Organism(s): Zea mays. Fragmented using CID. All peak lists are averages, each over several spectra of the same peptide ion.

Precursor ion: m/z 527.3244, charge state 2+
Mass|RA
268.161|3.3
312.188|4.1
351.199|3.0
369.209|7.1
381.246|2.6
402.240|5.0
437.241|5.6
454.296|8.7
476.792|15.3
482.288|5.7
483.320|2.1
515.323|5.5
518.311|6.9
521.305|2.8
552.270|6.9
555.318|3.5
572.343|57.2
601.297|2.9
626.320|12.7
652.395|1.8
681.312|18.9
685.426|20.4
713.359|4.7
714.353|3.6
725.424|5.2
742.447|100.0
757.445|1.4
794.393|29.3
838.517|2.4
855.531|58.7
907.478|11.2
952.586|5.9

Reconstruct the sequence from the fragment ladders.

The uncharged mass of the precursor at m/z 527.3244 (2+) is 1052.634 Da.

The y series is read from the C-terminus and starts from water plus a proton (19.018):
y(n) 402.240: +383.222 = a gap of unknown composition
y(n) 515.323: +113.083 = L/I
y(n) 572.343: +57.020 = G
y(n) 685.426: +113.083 = L/I
y(n) 742.447: +57.021 = G
y(n) 855.531: +113.084 = L/I
y(n) 952.586: +97.055 = P
From the last y ion to the intact peptide (MH+): 101.06 = T

b series | from N-terminus | start H+ (1.007):
b(n) 312.188: +311.181 = a gap of unknown composition
b(n) 369.209: +57.021 = G
b(n) 482.288: +113.079 = L/I
b(n) 652.395: +170.107 = a gap that could be A + V, or G + L/I
From the final b ion to the full peptide (MH+, water subtracted): 383.24 = a gap of unknown composition

Putting the steps together: TPLGLGL[383.222 Da]. This is not a full sequence. L stands for leucine or isoleucine, which have the same mass.

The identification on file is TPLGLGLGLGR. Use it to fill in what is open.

383.222 Da is GLGR, whose residues add up to 383.228.
The whole peptide comes to 1052.634 Da, against 1052.634 measured.

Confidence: near certain
Annotated peaks: y4 (402.240), y5 (515.323), y6 (572.343), y7 (685.426), y8 (742.447), y9 (855.531), y10 (952.586), y10(2+) (476.792), b3 (312.188), b4 (369.209), b5 (482.288), b7 (652.395), y6-NH3 (555.318), y8-NH3 (725.424), b4-H2O (351.199), b6-H2O (521.305), a5 (454.296), precursor-H2O(2+) (518.311), int(PLG) (268.161), int(PLGL) (381.246)